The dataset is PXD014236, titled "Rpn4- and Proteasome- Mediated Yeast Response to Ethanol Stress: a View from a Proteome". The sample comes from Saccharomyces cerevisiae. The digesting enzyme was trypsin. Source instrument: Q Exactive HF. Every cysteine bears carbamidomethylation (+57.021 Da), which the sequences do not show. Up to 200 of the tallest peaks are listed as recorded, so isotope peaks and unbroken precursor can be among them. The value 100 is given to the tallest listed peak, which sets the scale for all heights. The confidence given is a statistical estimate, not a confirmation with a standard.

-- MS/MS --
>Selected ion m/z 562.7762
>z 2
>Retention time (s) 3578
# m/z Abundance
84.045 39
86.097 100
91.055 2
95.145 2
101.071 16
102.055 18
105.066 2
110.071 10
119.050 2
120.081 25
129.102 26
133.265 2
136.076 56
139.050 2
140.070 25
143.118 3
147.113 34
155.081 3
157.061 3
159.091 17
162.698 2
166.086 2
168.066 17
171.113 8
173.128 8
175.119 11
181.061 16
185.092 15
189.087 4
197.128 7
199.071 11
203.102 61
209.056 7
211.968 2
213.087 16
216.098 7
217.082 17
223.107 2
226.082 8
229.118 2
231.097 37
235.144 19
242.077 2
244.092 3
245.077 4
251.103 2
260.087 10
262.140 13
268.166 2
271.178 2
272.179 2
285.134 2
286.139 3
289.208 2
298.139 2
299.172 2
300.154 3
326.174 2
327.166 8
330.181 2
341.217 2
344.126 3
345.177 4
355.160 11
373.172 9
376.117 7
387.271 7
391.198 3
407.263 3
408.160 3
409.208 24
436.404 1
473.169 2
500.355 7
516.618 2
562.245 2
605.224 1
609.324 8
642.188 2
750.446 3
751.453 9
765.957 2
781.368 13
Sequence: TEIGDSIFDK
Certainty: 0.99
Modifications: none
Molecular formula: C49H77N11O19
Theoretical neutral mass: 1123.5397 Da
Share of listed intensity explained: 52%
Bonds covered: 6 of 9
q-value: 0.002
Source protein: Phosphoglycerate kinase (PGK1, P00560)
Observed mass: 1123.538 Da
Termini: one end was not made by the enzyme
Fragment assignments: {"86.097": "immonium L/I", "203.102": "a2", "84.045": "immonium E-H2O", "231.097": "b2", "147.113": "y1", "129.102": "y1-H2O", "120.081": "immonium F", "409.208": "y3", "102.055": "immonium E", "213.087": "b2-H2O", "262.140": "y2", "781.368": "y7", "260.087": "internal GDS", "373.172": "internal IGDS", "609.324": "y5", "286.139": "internal IGD", "300.154": "internal EIG", "391.198": "y3-H2O", "326.174": "b3-H2O", "242.077": "internal GDS-H2O"}